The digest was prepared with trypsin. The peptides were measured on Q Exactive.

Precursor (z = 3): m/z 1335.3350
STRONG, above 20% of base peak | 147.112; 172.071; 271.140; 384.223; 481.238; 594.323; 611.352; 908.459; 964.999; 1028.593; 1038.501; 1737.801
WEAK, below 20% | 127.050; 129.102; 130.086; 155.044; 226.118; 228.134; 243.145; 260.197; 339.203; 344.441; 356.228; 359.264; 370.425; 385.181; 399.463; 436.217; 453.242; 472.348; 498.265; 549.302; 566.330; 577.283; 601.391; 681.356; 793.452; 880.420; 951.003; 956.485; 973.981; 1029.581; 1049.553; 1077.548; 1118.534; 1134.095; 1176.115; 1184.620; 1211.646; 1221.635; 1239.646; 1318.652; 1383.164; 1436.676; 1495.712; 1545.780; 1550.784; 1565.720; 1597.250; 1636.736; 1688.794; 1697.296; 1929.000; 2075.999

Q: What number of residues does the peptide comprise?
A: Number of residues: 35.

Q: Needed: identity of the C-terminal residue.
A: K, lysine.

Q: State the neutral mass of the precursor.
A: The neutral mass is 4002.983 Da, from (m/z − 1.00728) × 3.

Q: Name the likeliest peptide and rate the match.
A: GNVINLSLGFSHPVDHQLPAGITAEC[Glutathione]PTQTEIVLK 0.90

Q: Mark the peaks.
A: y(1)-H2O at 129.102, y(1)-NH3 at 130.086, y(1) at 147.112, b(2)-NH3 at 155.044, b(2) at 172.071, internal PAG at 226.118, internal IN at 228.134, a(3) at 243.145, y(2) at 260.197, b(3) at 271.140, internal QLP at 339.203, a(4) at 356.228, y(3) at 359.264, b(4) at 384.223, y(4) at 472.348, b(5)-NH3 at 481.238, b(5) at 498.265, b(6)-NH3 at 594.323, y(5) at 601.391, b(6) at 611.352, b(7)-NH3 at 681.356, b(8)-H2O at 793.452, b(17)^2 at 908.459, b(18)-NH3^2 at 956.485, b(18)^2 at 964.999, y(9) at 1028.593, y(17)^2 at 1038.501, b(21)^2 at 1077.548, b(22)^2 at 1134.095, b(23)-NH3^2 at 1176.115, b(23)^2 at 1184.620, a(12) at 1211.646, b(12)-H2O at 1221.635, b(12) at 1239.646, y(23)^2 at 1383.164, y(10) at 1436.676, b(15) at 1550.784, y(11) at 1565.720, y(27)^2 at 1597.250, y(12) at 1636.736, y(29)-NH3^2 at 1688.794, y(13) at 1737.801, b(18) at 1929.000, y(17) at 2075.999